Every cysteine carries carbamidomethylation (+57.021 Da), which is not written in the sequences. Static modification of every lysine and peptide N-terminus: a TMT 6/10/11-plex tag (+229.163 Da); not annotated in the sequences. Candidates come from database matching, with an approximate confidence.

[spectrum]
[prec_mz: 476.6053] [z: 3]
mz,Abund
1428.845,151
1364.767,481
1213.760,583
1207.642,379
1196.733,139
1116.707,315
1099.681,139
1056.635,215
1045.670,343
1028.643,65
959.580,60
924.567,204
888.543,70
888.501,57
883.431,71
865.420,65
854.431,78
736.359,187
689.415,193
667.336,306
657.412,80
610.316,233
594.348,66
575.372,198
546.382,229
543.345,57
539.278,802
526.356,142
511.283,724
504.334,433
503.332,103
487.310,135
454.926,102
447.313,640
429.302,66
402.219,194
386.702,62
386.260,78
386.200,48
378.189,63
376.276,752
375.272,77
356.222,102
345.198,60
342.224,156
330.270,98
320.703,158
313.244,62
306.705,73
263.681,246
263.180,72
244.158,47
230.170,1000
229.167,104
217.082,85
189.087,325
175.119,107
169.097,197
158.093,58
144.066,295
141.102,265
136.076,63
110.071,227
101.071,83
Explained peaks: 376.276 (y1), 447.313 (y2), 546.382 (y3), 345.198 (b1), 402.219 (b2), 539.278 (b3), 610.316 (b4), 667.336 (b5), 429.302 (y2-H2O), 657.412 (y4-NH3), 736.359 (b6-H2O), 511.283 (a3), 101.071 (immonium Q), 110.071 (immonium H), 230.170 (whole tag)
Best candidate: DGHAGSQVAK
Conf.: 0.99
Alternatives: nothing close
Modified residues: only the fixed ones
Chemical formula: C55[13C]8H104N16[15N]2O19
From protein: Protein phosphatase 1A (PPM1A, P35813)
Precursor neutral mass: 1426.794 Da
Stretches of unproven order: S6-Q7

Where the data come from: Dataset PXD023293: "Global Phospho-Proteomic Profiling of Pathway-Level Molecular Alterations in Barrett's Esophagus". The sample under study is from Homo sapiens. Sample details: material: esophageal biopsy; multiplexed: Barrett's esophagus, paired adjacent normal and non-Barrett's control biopsies. enzyme=trypsin. Instrument | Q Exactive HF-X. Processing: isotope clusters collapsed and converted to charge 1; other peaks left as measured.